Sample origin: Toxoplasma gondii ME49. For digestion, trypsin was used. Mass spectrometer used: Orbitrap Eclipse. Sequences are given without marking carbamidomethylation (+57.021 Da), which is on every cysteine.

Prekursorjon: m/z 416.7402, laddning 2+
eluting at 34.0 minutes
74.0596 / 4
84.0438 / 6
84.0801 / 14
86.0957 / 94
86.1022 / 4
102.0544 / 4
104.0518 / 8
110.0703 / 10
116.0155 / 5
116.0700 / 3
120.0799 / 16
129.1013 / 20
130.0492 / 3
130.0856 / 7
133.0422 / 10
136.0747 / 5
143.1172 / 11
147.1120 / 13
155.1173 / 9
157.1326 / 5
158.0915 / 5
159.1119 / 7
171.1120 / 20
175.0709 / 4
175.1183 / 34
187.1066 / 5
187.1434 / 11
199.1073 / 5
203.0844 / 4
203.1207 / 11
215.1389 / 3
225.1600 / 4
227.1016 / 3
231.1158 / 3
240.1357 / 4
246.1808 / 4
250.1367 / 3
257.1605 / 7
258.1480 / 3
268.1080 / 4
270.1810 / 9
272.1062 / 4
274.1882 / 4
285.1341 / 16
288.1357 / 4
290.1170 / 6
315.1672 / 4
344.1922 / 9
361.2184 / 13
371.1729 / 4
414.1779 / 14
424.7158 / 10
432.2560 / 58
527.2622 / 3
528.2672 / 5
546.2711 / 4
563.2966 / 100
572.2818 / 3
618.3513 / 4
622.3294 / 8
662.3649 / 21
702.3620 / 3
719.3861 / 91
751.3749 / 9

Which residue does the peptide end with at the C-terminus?
Arginine (R).

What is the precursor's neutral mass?
In daltons, 831.466, from (m/z − 1.00728) × 2.

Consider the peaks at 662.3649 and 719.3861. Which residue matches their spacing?
gap=57.0212; residue=glycine (G); residue mass=57.0215

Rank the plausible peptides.
LGVMASVR (0.99)

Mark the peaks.
563.2966 y5; 86.0957 imm. L/I; 719.3861 y7; 432.2560 y4; 175.1183 y1; 662.3649 y6; 171.1120 b2; 361.2184 y3; 143.1172 a2; 203.1207 internal VM-CO; 270.1810 b3; 344.1922 y3-NH3; 104.0518 imm. M; 257.1605 y2-NH3; 159.1119 internal SV-CO; 290.1170 internal MAS; 158.0915 y1-NH3; 187.1066 internal SV; 546.2711 y5-NH3; 288.1357 internal GVM; 272.1062 internal MAS-H2O; 274.1882 y2; 203.0844 internal MA; 231.1158 internal VM; 702.3620 y7-NH3

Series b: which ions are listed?
b2 and b3.

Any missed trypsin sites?
It has none.

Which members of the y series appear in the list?
y1, y2, y3, y4, y5, y6 and y7.